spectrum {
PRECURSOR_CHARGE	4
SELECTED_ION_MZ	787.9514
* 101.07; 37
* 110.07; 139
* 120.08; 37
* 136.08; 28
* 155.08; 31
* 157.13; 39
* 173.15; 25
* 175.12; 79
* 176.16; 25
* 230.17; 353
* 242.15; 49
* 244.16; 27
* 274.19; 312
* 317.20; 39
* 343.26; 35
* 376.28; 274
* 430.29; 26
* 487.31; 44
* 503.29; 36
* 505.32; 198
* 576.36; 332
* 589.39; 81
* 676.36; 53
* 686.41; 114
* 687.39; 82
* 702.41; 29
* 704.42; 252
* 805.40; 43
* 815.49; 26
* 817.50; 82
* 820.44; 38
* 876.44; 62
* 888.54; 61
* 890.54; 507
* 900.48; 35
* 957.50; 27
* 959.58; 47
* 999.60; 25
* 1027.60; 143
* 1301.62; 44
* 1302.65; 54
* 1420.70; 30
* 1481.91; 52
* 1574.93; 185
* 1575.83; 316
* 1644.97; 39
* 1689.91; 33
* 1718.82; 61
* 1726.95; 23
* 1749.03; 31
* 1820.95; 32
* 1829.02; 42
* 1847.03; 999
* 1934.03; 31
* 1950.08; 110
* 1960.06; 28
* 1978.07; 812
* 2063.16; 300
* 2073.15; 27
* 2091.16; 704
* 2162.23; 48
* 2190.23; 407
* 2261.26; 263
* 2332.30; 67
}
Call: [TMT6plex]-K[TMT6plex]STDHPK[TMT6plex]YSDMIVAAIQAEK[TMT6plex]
Probability correct: 99%
Lower-ranked matches: none
Calculated monoisotopic mass: 3147.7773 Da; Intensity explained: 78%; Bond coverage: 14 of 19; Taxon: Homo sapiens; Measured neutral mass: 3147.776 Da; Residues the ladder does not order: K1-D4, P6-K7, S9-D10
Identified fragments: 1847.03: b10 | 1978.07: b11 | 2091.16: b12 | 890.54: b4 | 2190.23: b13 | 230.17: whole tag | 576.36: y3 | 2063.16: a12 | 376.28: y1 | 2261.26: b14 | 704.42: y4 | 505.32: y2 | 1027.60: b5 | 110.07: imm(H) | 686.41: y4-H2O | 1950.08: a11 | 687.39: y4-NH3 | 817.50: y5 | 2332.30: b15 | 888.54: y6 | 1481.91: b7 | 242.15: int(IQ) | 2162.23: a13 | 959.58: y7 | 487.31: y2-H2O | 1829.02: b10-H2O | 1644.97: b8 | 820.44: int(PK[TMT6plex]YSD) | 101.07: imm(Q) | 1960.06: b11-H2O | 136.08: imm(Y) | 2073.15: b12-H2O | 244.16: y2-H2O²⁺ | 999.60: a5

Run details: The biological material was derived from Homo sapiens. The protease used was trypsin. Data were collected on Q Exactive HF-X. Peaks come from MaxQuant's processed lists, in which most multiply charged fragments are given as 1+.